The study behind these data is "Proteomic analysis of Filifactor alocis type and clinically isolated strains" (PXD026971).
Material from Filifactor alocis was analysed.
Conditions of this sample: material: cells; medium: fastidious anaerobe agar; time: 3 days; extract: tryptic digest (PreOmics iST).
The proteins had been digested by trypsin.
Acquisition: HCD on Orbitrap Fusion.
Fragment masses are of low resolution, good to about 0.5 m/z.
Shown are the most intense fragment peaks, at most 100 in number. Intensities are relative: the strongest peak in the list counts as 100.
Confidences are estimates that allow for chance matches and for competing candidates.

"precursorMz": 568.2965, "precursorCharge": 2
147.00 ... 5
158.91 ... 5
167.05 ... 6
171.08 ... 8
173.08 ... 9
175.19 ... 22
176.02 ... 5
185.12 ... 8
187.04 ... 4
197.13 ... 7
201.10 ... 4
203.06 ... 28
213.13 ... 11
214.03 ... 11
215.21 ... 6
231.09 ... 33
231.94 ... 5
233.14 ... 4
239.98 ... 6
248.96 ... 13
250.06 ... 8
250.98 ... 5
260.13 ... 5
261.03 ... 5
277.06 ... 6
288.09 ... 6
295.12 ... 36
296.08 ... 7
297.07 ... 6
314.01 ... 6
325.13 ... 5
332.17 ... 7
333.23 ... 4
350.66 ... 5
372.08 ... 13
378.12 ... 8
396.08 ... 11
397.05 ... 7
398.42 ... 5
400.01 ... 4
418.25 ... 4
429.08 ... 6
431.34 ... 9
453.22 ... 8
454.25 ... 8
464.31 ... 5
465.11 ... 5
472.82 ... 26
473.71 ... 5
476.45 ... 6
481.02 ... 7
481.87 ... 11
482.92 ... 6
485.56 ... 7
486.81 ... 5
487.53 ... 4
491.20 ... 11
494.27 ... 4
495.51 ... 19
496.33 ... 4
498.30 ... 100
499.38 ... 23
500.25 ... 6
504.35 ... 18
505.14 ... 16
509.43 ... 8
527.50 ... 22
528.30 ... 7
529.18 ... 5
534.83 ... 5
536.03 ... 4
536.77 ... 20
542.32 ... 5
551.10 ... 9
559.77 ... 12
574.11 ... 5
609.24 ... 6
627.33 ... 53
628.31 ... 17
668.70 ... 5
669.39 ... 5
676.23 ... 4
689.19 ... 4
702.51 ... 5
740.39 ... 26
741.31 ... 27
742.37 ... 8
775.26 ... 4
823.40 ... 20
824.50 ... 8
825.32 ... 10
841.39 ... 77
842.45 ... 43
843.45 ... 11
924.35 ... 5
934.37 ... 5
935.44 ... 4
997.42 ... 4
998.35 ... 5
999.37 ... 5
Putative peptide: M(+15.99)M(+15.99)TLEPIIR [99%]
Theoretical neutral mass: 1134.5777 Da; Error: +0.7 ppm; Cleavages seen: 6 of 8; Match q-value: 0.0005; Source protein: Twitching motility protein (HMPREF0389_00425, D6GS69); Protein positions: 1-9; Organism: Filifactor alocis; Observed mass: 1134.578 Da; Order taken from the database: P6-I7
Explained peaks:
498.30: y4
841.39: y7
627.33: y5
842.45: y7 M+1
295.12: b2
740.39: y6
499.38: y4 M+1
175.19: y1
628.31: y5 M+1
396.08: b3
491.20: b4-H2O
378.12: b3-H2O
277.06: b2-H2O
288.09: y2